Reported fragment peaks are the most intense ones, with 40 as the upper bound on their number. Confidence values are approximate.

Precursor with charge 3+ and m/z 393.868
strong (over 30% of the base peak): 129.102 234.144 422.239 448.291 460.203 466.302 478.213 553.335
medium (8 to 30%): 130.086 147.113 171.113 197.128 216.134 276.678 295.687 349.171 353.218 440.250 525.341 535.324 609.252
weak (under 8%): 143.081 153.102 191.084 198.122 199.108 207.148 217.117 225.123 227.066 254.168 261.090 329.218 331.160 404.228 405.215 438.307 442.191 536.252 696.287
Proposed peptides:
1. Q[Deamidated]LKLSMEDSK (99%)
Chemical formula: C49H86N12O19S; Calculated mass: 1178.5853 Da; Intensity explained: 67%; Backbone bonds with an ion: 6 of 9; From protein: Regulation of nuclear pre-mRNA domain-containing protein 1B (RPRD1B, Q9NQG5); Observed mass: 1178.582 Da; Stretches of unproven order: Q1-L4
Labelled peaks:
y1-H2O+ 129.102
y1-NH3+ 130.086
y1+ 147.113
y2-H2O+ 216.134
y2-NH3+ 217.117
b2-H2O+ 225.123
y2+ 234.144
internal ME 261.090
internal KLS 329.218
y3-H2O+ 331.160
y3+ 349.171
b3-H2O+ 353.218
y4-H2O+ 460.203
b4-H2O+ 466.302
y4+ 478.213
b5-H2O+ 553.335
y5+ 609.252
y6+ 696.287

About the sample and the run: Organism(s): Homo sapiens. Acquired with HCD fragmentation.